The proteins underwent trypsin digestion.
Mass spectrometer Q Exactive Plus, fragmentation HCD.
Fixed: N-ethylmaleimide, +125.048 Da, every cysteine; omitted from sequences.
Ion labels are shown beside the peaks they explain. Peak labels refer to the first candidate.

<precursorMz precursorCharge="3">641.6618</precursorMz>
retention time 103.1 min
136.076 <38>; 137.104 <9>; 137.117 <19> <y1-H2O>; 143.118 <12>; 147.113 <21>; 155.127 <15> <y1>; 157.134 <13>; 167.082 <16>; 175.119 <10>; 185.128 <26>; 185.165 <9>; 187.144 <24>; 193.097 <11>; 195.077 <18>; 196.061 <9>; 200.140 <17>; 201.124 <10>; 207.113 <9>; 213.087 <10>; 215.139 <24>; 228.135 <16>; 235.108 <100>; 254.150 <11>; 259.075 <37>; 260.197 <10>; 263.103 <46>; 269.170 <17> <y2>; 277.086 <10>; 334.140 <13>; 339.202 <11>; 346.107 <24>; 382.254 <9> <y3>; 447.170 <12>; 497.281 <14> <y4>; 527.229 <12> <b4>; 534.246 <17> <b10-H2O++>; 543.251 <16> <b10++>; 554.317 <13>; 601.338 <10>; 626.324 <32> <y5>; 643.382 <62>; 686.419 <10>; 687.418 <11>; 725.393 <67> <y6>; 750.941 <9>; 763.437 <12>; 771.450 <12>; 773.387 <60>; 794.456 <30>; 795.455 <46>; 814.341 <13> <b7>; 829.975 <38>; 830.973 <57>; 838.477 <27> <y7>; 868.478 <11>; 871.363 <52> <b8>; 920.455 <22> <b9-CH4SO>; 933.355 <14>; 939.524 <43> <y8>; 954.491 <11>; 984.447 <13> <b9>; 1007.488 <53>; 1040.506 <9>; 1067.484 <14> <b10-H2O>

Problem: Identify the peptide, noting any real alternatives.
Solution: M[+15.9949]HEISAEGITLVEDINK[+8.0142] (98%)

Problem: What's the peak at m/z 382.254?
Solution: Ion: y3. m/z: 382.254. Corresponds to the last 3 residues (INK), charge 1+.

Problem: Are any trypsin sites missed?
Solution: None were missed.

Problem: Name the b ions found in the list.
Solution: b4, b7, b8, b9 and b10.

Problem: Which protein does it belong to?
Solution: Protein ROP (Rop, Q07327), residues 58 to 74.